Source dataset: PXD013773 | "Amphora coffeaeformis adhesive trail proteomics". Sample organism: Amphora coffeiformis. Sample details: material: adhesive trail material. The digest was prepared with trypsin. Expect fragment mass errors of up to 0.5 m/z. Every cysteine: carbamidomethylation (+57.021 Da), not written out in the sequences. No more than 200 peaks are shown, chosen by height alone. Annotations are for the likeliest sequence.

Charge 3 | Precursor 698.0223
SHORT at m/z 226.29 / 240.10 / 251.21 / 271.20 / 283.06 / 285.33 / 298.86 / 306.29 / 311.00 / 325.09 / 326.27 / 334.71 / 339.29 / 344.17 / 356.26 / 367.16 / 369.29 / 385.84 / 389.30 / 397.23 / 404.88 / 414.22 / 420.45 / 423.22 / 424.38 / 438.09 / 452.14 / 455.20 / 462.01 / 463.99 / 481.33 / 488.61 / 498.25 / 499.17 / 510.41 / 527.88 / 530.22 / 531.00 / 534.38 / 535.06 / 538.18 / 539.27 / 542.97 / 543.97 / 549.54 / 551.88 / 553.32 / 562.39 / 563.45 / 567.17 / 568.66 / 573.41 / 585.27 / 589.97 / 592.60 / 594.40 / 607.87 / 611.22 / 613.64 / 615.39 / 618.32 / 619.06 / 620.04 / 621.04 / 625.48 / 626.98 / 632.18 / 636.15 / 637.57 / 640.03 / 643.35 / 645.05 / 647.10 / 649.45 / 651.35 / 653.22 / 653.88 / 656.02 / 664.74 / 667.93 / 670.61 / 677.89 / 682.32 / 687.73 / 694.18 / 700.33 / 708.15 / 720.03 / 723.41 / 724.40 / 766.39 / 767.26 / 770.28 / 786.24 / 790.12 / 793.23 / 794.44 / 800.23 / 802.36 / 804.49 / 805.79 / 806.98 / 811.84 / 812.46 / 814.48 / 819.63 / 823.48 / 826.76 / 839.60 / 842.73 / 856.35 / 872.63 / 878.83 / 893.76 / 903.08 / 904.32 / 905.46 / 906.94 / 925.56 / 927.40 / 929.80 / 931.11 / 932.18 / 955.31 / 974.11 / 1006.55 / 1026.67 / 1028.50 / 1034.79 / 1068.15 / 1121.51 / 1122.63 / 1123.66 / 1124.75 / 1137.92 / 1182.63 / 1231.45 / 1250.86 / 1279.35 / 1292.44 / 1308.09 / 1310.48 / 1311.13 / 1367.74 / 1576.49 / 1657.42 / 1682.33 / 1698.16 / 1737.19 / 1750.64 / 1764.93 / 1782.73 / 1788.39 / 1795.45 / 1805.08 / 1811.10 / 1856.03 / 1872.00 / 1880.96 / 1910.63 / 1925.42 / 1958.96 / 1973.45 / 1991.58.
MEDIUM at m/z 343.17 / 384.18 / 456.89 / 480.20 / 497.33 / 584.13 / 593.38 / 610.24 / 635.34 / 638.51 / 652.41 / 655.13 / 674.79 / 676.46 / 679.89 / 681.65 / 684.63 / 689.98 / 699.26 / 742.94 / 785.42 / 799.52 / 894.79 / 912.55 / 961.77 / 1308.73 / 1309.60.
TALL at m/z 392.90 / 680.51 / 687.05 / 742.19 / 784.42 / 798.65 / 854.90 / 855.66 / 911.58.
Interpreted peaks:
- y(7), 784.42
- y(7)++, 392.90
- y(8), 912.55
- y(12)++, 620.04
- y(13), 1367.74
- y(14)++, 742.19
- y(15)++, 798.65
- y(16)++, 854.90
- y(17)++, 911.58
- b(3), 271.20
- b(4), 384.18
- b(5), 497.33
- b(10), 1026.67
- b(13), 1308.73
- b(13)++, 655.13
- y(3)-NH3, 343.17
- y(7)-H2O, 766.39
- b(5)-NH3, 480.20
- b(6)-NH3, 593.38
- b(15)-H2O++, 742.94
- y(18)-H2O+++ or y(18)-NH3+++, 635.34
- b(5)-NH3 isotope, 481.33
- b(5) isotope, 498.25
- b(6)-NH3 isotope, 594.40
- y(7) isotope, 785.42
Best match: GNVLIIDEN[+0.9840]GPGKPPDDNVK (medium, 70%)
Observed mass: 2091.045 Da